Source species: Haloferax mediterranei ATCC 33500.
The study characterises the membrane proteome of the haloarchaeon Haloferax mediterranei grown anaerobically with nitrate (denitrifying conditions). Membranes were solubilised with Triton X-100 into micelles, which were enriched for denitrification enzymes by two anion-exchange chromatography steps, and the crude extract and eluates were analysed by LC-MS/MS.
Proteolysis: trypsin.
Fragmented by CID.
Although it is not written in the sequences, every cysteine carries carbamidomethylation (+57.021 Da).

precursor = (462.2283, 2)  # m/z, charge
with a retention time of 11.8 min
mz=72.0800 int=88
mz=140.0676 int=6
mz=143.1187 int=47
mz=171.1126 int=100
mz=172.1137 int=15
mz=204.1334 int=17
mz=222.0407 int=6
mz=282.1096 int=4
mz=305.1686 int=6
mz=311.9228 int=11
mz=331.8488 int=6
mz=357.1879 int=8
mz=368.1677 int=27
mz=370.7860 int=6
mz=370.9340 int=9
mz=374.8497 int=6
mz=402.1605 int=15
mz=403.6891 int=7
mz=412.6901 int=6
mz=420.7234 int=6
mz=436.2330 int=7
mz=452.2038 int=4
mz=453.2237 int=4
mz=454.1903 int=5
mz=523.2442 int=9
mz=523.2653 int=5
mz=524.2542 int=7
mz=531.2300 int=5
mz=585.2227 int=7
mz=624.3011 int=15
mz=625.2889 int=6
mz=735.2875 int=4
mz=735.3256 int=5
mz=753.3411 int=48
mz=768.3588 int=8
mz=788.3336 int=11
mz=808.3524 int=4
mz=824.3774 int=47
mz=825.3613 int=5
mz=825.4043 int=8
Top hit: VAETSMTGK
Confidence: 0.99
PTMs: none
Chemical formula: C37H66N10O15S
Intensity explained: 71%
Backbone bonds with an ion: 5 of 8
Stretches of unproven order: S5-T7, G8-K9
Interpreted peaks:
72.0800  imm. V
143.1187  a2
171.1126  b2
172.1137  b2 M+1
204.1334  y2
368.1677  y7-H2O 2+
403.6891  y8-H2O 2+
412.6901  y8 2+
453.2237  parent-H2O 2+
523.2442  y5
624.3011  y6
735.3256  y7-H2O
753.3411  y7
824.3774  y8